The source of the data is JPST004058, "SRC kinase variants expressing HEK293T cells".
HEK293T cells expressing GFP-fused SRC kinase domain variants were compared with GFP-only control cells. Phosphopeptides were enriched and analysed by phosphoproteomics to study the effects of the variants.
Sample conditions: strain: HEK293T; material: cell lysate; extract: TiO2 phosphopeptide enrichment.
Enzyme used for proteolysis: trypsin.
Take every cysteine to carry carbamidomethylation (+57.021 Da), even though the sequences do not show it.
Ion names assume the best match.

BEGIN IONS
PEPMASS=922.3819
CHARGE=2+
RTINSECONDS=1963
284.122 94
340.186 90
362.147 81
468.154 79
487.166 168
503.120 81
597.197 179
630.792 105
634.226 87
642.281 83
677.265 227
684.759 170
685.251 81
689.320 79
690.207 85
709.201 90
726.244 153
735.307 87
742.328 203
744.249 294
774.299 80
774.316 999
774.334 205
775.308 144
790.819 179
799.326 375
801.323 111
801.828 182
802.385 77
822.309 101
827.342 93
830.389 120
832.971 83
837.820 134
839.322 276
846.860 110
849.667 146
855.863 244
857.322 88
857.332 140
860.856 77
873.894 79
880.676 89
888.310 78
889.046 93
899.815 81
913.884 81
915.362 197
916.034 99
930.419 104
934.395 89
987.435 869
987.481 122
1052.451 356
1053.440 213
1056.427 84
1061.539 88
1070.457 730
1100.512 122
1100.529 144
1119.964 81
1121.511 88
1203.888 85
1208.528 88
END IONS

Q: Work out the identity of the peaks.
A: 468.154 b3-18 | 597.197 b4-18 | 677.265 y6 | 726.244 b5-18 | 744.249 b5 | 774.316 y7 | 790.819 b13-17^2+ | 799.326 b13^2+ | 801.323 y13^2+ | 801.828 y13^2+ isotope | 839.322 b6-18 | 846.860 b14-18^2+ | 855.863 b14^2+ | 857.332 b6 | 930.419 y8 | 987.435 y9 | 1052.451 b8-18 | 1053.440 b8-17 | 1070.457 b8 | 1100.529 y10

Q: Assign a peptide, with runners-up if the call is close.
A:
1. EIY(ph)EELGRPGEEDLD - 0.99

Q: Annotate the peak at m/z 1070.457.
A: The m/z 1070.457 peak is b8, meaning the first 8 residues (EIYEELGR), charge 1+.

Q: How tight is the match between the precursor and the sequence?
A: Calculated m/z 922.3853 implies an error of -3.7 ppm.